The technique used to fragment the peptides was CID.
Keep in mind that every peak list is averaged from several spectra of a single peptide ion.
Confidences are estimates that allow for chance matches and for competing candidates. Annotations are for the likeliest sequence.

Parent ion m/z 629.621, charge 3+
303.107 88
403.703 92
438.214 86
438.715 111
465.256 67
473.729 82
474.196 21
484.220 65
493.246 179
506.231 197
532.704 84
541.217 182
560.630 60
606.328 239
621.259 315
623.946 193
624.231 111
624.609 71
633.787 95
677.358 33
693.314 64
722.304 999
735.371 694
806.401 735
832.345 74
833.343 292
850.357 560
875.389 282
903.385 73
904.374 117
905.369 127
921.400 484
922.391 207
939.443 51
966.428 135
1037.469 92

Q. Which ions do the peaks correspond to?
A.
506.23 y4
621.26 y5 +D
722.30 y6 +T
850.36 y7 +Q
921.40 y8 +A
541.22 y9^2+ +C[Carbamidomethyl]
493.25 b5
606.33 b6 +L
735.37 b7 +E
806.40 b8 +A
403.70 b8^2+
966.43 b9 +C[Carbamidomethyl]
1037.47 b10 +A
633.79 b12^2+ +QT
832.35 y7-H2O
833.34 y7-NH3
903.39 y8-H2O
904.37 y8-NH3
532.70 y9-NH3^2+
465.26 a5
623.95 precursor-NH3^3+
303.11 internal-AC[Carbamidomethyl]A
474.20 internal-LEAC[Carbamidomethyl]
905.37 y8-NH3 M+1
922.39 y8 M+1

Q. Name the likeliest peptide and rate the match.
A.
#1 AAHNVLEAC[Carbamidomethyl]AQTDAMER (99%)

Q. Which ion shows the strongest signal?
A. The peak at m/z 722.304 belongs to y6, i.e. the last 6 residues (TDAMER), charge 1+.

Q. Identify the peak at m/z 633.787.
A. The ion b12^2+ accounts for m/z 633.787: the first 12 residues (AAHNVLEACAQT), charge 2+.

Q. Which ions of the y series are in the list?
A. y4, y5, y6, y7, y8 and y9.

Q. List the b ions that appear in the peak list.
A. b5, b6, b7, b8, b9, b10 and b12.